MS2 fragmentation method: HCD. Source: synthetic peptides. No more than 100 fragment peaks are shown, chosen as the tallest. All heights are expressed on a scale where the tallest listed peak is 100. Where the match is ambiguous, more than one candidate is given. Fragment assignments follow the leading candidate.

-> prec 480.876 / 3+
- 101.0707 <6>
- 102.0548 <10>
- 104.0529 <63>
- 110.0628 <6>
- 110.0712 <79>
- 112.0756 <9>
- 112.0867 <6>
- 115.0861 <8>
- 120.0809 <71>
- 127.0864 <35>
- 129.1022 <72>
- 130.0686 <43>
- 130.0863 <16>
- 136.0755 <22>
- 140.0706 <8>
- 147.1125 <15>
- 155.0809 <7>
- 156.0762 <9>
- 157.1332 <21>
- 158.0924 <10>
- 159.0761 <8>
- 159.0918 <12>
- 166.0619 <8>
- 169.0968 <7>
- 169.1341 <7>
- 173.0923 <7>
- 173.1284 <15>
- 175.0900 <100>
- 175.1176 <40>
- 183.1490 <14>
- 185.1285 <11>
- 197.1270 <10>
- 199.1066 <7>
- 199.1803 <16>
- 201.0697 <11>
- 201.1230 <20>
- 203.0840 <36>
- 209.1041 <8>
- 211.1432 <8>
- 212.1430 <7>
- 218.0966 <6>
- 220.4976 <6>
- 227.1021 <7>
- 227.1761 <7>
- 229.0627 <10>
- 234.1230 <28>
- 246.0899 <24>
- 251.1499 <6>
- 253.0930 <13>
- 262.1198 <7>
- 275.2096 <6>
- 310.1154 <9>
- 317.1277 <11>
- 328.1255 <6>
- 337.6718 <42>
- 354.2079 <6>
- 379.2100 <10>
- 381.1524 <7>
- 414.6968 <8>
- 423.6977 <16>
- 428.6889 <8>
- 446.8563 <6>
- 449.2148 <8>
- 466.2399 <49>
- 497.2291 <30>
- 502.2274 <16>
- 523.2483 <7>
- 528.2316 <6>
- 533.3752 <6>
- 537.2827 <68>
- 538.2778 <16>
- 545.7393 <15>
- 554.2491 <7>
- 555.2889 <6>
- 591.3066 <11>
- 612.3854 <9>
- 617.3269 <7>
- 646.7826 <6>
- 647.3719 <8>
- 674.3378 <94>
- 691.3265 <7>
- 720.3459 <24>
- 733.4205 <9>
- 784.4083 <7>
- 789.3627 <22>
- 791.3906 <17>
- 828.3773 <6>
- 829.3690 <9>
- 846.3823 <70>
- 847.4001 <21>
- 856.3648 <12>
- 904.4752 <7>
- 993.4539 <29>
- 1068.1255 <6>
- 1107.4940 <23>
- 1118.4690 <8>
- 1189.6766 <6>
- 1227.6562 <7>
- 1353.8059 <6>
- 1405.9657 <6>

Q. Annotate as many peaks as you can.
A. y1 at 175.1176, y3 at 379.2100, y4 at 466.2399, y5 at 537.2827, y6 at 674.3378, y6^2 at 337.6718, y7 at 789.3627, y8 at 846.3823, y8^2 at 423.6977, y9 at 993.4539, y9^2 at 497.2291, y10 at 1107.4940, y10^2 at 554.2491, b2 at 203.0840, y1-17 at 158.0924, y4-17 at 449.2148, y8-18 at 828.3773, y8-17 at 829.3690, y8-18^2 at 414.6968, y10-17^2 at 545.7393, y12-17^2 at 646.7826, a2 at 175.0900, AS internal at 159.0761, HA internal at 209.1041, MN-28 internal at 218.0966, NF-28 internal at 234.1230, MN internal at 246.0899, DH internal at 253.0930, NF internal at 262.1198, GDH internal at 310.1154, AMN internal at 317.1277, GDHA internal at 381.1524, immonium M at 104.0529, immonium H at 110.0712, immonium R-17 at 112.0867, immonium F at 120.0809

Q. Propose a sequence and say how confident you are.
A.
#1 MAMNFGDHASGFR, 0.99